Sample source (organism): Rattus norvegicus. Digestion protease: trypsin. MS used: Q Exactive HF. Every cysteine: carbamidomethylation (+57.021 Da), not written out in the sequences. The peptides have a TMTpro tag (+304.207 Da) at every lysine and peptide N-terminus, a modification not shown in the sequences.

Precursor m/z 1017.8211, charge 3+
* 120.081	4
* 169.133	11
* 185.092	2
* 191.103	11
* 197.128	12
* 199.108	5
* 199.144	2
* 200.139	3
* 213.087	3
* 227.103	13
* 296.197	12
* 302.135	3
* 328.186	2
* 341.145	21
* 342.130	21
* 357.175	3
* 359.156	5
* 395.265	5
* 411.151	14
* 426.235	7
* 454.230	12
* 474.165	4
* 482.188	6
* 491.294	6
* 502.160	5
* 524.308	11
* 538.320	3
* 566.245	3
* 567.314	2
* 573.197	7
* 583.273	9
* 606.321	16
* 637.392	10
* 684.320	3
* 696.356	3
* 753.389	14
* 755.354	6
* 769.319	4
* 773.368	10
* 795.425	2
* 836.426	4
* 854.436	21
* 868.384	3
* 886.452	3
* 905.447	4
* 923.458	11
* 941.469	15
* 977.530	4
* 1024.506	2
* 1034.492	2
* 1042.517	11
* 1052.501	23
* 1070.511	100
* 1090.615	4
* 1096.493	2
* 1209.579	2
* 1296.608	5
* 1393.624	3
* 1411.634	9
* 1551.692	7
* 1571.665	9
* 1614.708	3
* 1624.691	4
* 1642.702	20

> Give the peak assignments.
y2+ 191.103; y7+ 773.368; y8+ 886.452; b1+ 491.294; b2+ 606.321; b3+ 753.389; b4+ 854.436; b5+ 941.469; b6+ 1070.511; b8+ 1296.608; b9+ 1411.634; b10+ 1571.665; b11+ 1642.702; y3-H2O+ 302.135; y7-H2O+ 755.354; b4-H2O+ 836.426; b5-H2O+ 923.458; b6-H2O+ 1052.501; b9-H2O+ 1393.624; b11-H2O+ 1624.691; a6+ 1042.517; a11+ 1614.708; PV-CO internal 169.133; PV internal 197.128; EP-CO internal 199.108; VV internal 199.144; EP internal 227.103; PVV internal 296.197; VVE internal 328.186; PEN internal 341.145; PED internal 342.130; ENI internal 357.175; PVVV internal 395.265; LPEN internal 454.230; PEDC internal 502.160; PVVVE internal 524.308; PEDCA internal 573.197; PENIE internal 583.273; PVVVEL internal 637.392; PENIET internal 684.320; imm. F 120.081

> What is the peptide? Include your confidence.
WDFTSEPEDCAPVVVELPENIETA [very strong]

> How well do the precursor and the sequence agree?
m/z calculated: 1017.8203. Resulting error: +0.8 ppm.

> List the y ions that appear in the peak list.
y2, y7 and y8.

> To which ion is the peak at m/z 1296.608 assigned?
Peak at m/z 1296.608, assigned b8+: the first 8 residues (WDFTSEPE), charge 1+.

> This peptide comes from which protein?
Protein AAR2 homolog (Aar2, A0A0G2K0P7), residues 397 to 420.